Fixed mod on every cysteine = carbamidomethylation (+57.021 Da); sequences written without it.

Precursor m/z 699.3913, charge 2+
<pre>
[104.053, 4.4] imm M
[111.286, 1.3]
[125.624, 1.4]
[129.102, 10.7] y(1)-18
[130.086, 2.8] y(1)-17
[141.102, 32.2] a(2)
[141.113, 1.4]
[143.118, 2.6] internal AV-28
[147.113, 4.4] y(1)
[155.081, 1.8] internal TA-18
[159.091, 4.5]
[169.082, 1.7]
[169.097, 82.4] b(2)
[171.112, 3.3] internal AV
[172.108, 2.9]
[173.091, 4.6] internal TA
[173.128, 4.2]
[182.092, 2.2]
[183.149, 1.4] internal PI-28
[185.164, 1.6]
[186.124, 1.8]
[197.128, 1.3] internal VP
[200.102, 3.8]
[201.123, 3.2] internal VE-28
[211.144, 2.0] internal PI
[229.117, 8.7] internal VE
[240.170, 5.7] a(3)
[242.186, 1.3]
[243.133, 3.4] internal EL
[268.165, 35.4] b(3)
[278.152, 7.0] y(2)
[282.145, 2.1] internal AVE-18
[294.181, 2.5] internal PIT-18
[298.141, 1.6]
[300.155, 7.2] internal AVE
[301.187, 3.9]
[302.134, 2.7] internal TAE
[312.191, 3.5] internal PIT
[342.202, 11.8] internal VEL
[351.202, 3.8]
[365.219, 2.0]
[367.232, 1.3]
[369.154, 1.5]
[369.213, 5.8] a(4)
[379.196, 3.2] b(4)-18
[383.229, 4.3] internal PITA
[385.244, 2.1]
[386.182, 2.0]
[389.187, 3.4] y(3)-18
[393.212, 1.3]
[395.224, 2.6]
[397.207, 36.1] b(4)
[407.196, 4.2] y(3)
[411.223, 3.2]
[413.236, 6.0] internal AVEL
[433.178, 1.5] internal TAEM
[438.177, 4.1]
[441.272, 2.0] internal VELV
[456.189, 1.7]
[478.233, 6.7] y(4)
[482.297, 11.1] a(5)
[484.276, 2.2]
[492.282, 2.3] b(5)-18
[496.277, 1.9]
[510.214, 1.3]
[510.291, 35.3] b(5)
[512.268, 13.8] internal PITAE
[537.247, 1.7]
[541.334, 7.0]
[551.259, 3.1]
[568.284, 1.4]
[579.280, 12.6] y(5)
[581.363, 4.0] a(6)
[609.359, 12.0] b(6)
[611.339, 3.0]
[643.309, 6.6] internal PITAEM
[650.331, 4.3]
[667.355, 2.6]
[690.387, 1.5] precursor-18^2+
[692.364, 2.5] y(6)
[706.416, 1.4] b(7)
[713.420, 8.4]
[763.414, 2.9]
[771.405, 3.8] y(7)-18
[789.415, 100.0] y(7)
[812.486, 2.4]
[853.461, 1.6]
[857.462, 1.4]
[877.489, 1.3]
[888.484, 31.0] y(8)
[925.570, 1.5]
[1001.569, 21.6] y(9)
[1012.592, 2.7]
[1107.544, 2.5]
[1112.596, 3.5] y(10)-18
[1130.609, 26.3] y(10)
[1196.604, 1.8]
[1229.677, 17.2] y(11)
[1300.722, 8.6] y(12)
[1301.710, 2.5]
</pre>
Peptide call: PAVELVPITAEMK
Certainty: 99%
Molecular formula: C63H108N14O19S; Precursor mass error: +3.2 ppm; Cleavages seen: 12 of 12; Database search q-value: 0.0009; Protein match: 60S ribosomal protein L13 (AXG93_891s1000, A0A176VM06); Residues: 161-173; Order not shown by the fragments: none

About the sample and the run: Source species: Marchantia polymorpha. Recorded for this sample: run type: fraction series; material: thallus with rhizoids; pooled conditions: Tak-1, Tak-2, Mpfer-1, Mpmri-1; extract: strong cation exchange fractionation; fraction: SCX fraction 5. Cleaved with trypsin. Acquired on Q Exactive Plus with HCD.